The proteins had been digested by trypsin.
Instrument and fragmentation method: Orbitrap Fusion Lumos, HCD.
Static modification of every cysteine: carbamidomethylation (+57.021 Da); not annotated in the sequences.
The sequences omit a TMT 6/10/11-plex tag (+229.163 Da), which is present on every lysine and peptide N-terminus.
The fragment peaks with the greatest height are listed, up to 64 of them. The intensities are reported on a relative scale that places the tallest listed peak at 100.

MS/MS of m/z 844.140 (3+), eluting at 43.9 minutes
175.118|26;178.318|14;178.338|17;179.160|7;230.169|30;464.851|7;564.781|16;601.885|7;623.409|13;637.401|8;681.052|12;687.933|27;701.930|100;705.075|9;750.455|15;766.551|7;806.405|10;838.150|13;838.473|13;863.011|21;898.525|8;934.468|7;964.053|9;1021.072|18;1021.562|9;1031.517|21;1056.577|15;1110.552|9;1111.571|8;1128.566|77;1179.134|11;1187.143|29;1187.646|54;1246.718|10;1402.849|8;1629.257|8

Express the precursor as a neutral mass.
By the relation M = (m/z − 1.00728) × 3, M is 2529.398 Da.

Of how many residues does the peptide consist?
16 residues long.

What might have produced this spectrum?
KEEKAEPPQAMNALMR [high, 99%]

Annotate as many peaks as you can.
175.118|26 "y1";178.318|14 "unknown";178.338|17 "unknown";179.160|7 "unknown";230.169|30 "tag ion";464.851|7 "unknown";564.781|16 "y10^2";601.885|7 "b4^2";623.409|13 "unknown";637.401|8 "b5^2";681.052|12 "unknown";687.933|27 "unknown";701.930|100 "b6^2";705.075|9 "unknown";750.455|15 "b7^2";766.551|7 "unknown";806.405|10 "y7";838.150|13 "p-18^3";838.473|13 "p-17^3";863.011|21 "b9^2";898.525|8 "b10^2";934.468|7 "y8";964.053|9 "b11^2";1021.072|18 "b12^2";1021.562|9 "unknown";1031.517|21 "y9";1056.577|15 "b13^2";1110.552|9 "unknown";1111.571|8 "unknown";1128.566|77 "y10";1179.134|11 "unknown";1187.143|29 "unknown";1187.646|54 "unknown";1246.718|10 "unknown";1402.849|8 "b6";1629.257|8 "unknown"

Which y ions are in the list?
y1, y7, y8, y9 and y10.

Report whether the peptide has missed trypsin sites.
2, on the C-terminal side of K1 and K4.